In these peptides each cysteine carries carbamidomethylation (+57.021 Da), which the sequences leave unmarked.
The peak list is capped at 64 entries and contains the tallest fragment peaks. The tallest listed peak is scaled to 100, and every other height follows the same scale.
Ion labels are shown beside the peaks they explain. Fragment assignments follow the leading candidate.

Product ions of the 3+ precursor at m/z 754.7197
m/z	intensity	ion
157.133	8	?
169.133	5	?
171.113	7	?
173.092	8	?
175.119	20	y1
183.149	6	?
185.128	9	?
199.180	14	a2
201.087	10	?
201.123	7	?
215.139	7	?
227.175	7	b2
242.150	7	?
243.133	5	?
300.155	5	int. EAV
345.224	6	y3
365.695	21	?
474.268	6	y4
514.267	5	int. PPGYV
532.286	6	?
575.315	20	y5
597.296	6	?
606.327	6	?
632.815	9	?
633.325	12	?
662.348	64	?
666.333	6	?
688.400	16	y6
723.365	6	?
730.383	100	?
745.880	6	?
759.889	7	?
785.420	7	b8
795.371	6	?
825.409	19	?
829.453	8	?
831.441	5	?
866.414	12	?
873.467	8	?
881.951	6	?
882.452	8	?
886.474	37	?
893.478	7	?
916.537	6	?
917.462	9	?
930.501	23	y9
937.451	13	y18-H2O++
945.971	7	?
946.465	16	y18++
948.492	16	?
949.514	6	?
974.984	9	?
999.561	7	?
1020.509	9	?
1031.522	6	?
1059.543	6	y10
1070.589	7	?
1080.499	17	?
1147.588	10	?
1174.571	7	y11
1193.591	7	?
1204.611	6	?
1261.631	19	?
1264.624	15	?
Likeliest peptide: LIGSPPGYVGFN[Deamidated]EGGQLTEAVR (confidence 0.95)
Modifications: deamidation on N12; Chemical formula: C101H156N26O33; Calculated monoisotopic mass: 2261.1328 Da; Precursor error: +2.0 ppm; Explained intensity: 22%; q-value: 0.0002; Neutral mass: 2261.137 Da; Order not fixed by the main ion series: G3-S4, P5-Y8, V9-F11, G14-Q16, A20-V21

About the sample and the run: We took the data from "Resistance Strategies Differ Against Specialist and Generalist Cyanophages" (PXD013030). Experimental condition: organism: Synechococcus; treatment: cyanophage infection. Cleavage enzyme: trypsin. Instrument: Q Exactive (fragmentation by HCD).